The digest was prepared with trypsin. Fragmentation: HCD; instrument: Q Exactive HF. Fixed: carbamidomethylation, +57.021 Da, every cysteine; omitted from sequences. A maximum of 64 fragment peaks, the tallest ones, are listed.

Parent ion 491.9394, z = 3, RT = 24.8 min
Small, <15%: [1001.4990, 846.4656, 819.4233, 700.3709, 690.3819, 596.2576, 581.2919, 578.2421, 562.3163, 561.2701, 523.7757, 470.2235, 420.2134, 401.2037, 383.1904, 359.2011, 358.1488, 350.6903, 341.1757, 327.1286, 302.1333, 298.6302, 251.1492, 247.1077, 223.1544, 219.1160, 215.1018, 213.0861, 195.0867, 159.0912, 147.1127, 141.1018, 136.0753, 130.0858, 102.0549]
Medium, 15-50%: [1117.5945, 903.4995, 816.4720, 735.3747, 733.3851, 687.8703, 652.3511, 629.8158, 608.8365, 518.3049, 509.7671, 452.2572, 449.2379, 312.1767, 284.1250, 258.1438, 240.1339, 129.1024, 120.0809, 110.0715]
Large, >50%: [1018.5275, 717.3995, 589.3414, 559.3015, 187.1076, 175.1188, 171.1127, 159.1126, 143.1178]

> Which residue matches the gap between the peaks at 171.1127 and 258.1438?
Spacing 87.0311 -> serine (S), residue mass 87.0320.

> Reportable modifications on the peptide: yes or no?
Negative.

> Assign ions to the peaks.
175.12 -> y1 +R | 518.30 -> y4 +SQK | 589.34 -> y5 +A | 717.40 -> y6 +Q | 359.20 -> y6^2 | 816.47 -> y7 +V | 903.50 -> y8 +S | 452.26 -> y8^2 | 1018.53 -> y9 +D | 509.77 -> y9^2 | 1117.59 -> y10 +V | 559.30 -> y10^2 | 608.84 -> y11^2 +V | 652.35 -> y12^2 +S | 687.87 -> y13^2 +A | 171.11 -> b2 +VA | 258.14 -> b3 +S | 700.37 -> y6-NH3 | 350.69 -> y6-NH3^2 | 1001.50 -> y9-NH3 | 240.13 -> b3-H2O | 143.12 -> a2 | 159.11 -> int SV-CO | 187.11 -> int SV | 215.10 -> int VD | 284.13 -> int VDS-H2O | 302.13 -> int VDS | 401.20 -> int SVVD

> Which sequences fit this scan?
VASVVDSVQASQKR
Posterior probability: 99%

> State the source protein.
Caveolae-associated protein 4 (Cavin4, A2AMM0), residues 40 to 53.

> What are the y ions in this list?
y1, y4, y5, y6, y7, y8, y9, y10, y11, y12 and y13.

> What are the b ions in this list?
b2 and b3.

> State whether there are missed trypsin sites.
Missed after K13; count 1.